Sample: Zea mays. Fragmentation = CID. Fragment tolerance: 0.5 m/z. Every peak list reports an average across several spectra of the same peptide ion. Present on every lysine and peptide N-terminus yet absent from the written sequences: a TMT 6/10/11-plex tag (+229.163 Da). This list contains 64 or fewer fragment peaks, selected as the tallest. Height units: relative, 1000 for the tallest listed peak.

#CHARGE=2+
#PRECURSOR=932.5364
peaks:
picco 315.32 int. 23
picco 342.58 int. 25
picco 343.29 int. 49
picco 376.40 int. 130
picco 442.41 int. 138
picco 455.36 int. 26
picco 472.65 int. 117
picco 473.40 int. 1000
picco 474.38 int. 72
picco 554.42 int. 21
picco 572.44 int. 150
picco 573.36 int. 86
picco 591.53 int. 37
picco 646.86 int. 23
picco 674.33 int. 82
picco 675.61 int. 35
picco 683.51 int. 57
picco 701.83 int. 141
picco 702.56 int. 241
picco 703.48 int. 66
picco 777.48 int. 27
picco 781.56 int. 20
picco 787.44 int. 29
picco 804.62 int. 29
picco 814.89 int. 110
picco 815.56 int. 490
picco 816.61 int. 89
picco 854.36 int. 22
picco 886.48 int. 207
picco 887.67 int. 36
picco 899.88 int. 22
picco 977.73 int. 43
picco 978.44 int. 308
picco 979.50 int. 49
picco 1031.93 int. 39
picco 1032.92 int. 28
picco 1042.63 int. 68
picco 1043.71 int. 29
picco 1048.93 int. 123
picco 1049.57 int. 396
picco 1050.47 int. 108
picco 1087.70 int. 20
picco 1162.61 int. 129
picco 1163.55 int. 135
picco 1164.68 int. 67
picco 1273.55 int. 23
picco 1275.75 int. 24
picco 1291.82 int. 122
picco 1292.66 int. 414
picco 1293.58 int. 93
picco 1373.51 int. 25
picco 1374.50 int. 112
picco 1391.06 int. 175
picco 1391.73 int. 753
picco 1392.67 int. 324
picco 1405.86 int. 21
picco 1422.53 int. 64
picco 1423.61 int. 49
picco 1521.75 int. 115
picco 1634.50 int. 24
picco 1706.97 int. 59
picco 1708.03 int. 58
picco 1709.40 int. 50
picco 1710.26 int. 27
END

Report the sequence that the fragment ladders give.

The precursor at m/z 932.5364, charge 2+, has a neutral mass of 1863.058 Da.

y ladder as read from the C-terminus, with water plus a proton (19.018) as the base:
y1 376.40: +357.38 = K(+229.16)
y2 473.40: +97.00 = P
y3 572.44: +99.04 = V
y ion 886.48: +314.04 = possibly Q + W
y ion 1049.57: +163.09 = Y
y ion 1162.61: +113.04 = L/I
y ion 1291.82: +129.21 = E
y ion 1521.75: +229.93 = possibly D + D, or E + T, or M + V
Mass difference, last y ion to MH+: 342.32 = L/I with the terminal +229.16

b series from the N-terminal end, starting value H+ (1.007):
b1 343.29: +342.28 = L/I with the terminal +229.16
b2 442.41: +99.12 = V
b4 702.56: +260.15 = possibly E + M, or F + L/I, or L/I + M(+15.99), or P + Y
b6 978.44: +275.88 = possibly E + F, or E + M(+15.99), or L/I + Y
b8 1163.55: +185.11 = possibly A + N, or G + Q
b9 1292.66: +129.11 = E
b10 1391.73: +99.07 = V
(MH+ - H2O) less the final b ion: 454.32 = possibly K(+229.16) + P

Between the cleavages of b 442.41 and y 1291.82, by the precursor mass: 130.84 = M

What the steps support is LVMELY[185.11]EVPK; they leave the rest open. Each L may be isoleucine.

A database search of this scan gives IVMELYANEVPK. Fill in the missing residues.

185.11 = AN (calculated 185.080)
Peptide mass: 1863.058 Da (calculated).

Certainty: 99%
Fragment annotation:
- 315.32: a1+
- 343.29: b1+
- 376.40: y1+
- 442.41: b2+
- 455.36: y2-H2O+
- 473.40: y2+
- 474.38: y2+ isotope
- 554.42: y3-H2O+
- 572.44: y3+
- 674.33: a4+
- 683.51: y4-H2O+
- 702.56: b4+
- 703.48: b4+ isotope
- 787.44: a5+
- 815.56: y5+ or b5+
- 886.48: y6+
- 887.67: y6+ isotope
- 978.44: b6+
- 979.50: b6+ isotope
- 1049.57: y7+
- 1050.47: y7+ isotope
- 1162.61: y8+
- 1163.55: b8+
- 1164.68: b8+ isotope
- 1275.75: b9-NH3+
- 1291.82: y9+
- 1292.66: b9+
- 1293.58: b9+ isotope
- 1391.73: b10+
- 1392.67: b10+ isotope
- 1405.86: y10-NH3+
- 1521.75: y11+